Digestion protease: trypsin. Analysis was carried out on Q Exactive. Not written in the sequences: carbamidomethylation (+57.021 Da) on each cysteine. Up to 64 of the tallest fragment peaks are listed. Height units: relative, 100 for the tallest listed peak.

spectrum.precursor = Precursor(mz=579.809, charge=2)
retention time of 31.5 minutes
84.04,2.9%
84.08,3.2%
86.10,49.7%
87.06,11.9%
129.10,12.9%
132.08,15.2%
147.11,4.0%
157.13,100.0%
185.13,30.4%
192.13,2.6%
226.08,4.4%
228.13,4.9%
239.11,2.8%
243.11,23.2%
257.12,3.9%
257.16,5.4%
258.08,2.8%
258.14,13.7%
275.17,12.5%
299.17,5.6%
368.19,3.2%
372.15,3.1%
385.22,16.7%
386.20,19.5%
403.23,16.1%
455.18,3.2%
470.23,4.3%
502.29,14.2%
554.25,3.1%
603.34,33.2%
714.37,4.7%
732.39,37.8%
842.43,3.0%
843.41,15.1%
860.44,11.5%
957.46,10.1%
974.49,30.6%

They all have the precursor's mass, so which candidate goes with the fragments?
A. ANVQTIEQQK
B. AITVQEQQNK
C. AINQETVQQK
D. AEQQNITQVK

C, sequence AINQETVQQK. How many b and y ions match? 3 for A, 3 for B, 10 for C and 1 for D.

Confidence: confident, 99%
Peak annotations: 84.04 = imm(E-18), 84.08 = imm(K-17), 86.10 = imm(L/I), 87.06 = imm(N), 129.10 = y1-18, 147.11 = y1, 157.13 = a2, 185.13 = b2, 228.13 = internal-IN, 243.11 = internal-NQ, 257.12 = internal-QQ, 257.16 = y2-18, 258.14 = y2-17, 275.17 = y2, 299.17 = b3, 372.15 = internal-NQE, 385.22 = y3-18, 386.20 = y3-17, 403.23 = y3, 502.29 = y4, 603.34 = y5, 714.37 = y6-18, 732.39 = y6, 842.43 = y7-18, 843.41 = y7-17, 860.44 = y7, 957.46 = y8-17, 974.49 = y8